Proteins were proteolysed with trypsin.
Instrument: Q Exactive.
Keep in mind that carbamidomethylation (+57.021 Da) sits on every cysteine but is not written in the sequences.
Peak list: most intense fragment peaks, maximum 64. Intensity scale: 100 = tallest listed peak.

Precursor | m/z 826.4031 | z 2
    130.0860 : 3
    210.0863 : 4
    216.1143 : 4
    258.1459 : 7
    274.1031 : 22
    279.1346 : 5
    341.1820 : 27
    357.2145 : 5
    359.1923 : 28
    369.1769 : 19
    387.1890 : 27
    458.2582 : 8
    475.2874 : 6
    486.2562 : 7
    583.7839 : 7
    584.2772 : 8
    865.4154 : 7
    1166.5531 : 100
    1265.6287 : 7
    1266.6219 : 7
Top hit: ESGIVPDCAFTSLQK, probability 0.90
Monoisotopic mass: 1650.7923 Da
Precursor mass error: -0.4 ppm
Matched intensity: 82%
Cleavages seen: 4 of 14
Source protein: Phosphoglycerate mutase (PGAM2, B8BZ70)
Observed mass: 1650.792 Da
Explained peaks:
mz,ion
475.2874,y4
1166.5531,y10
583.7839,y10++
1265.6287,y11
274.1031,b3
387.1890,b4
486.2562,b5
130.0860,y1-NH3
258.1459,y2-NH3
458.2582,y4-NH3
369.1769,b4-H2O
359.1923,a4
357.2145,internal-SGIV
1266.6219,y11 isotope